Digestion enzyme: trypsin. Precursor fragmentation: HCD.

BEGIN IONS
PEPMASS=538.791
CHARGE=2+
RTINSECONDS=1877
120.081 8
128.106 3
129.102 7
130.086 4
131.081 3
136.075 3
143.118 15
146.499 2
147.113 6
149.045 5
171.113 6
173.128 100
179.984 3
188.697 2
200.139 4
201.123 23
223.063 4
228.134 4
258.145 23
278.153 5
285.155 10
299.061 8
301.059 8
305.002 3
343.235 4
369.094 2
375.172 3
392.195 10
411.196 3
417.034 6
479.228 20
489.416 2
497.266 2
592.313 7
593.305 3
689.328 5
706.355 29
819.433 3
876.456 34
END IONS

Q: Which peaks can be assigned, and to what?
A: [(173.128, "a2"), (876.456, "y8"), (706.355, "y6"), (201.123, "b2"), (258.145, "b3"), (479.228, "y4"), (143.118, "int(LG-28)"), (392.195, "y3"), (285.155, "int(GIN)"), (129.102, "y1-18"), (592.313, "y5"), (147.113, "y1"), (171.113, "int(LG)"), (278.153, "y2"), (689.328, "y6-17"), (130.086, "y1-17"), (228.134, "int(IN)"), (200.139, "int(IN-28)"), (375.172, "y3-17"), (819.433, "y7")]

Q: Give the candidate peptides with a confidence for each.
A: SLGINISNMK, probability 0.99

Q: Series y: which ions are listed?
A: y1, y2, y3, y4, y5, y6, y7 and y8.

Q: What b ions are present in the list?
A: b2 and b3.

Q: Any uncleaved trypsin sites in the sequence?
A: Missed cleavages: none.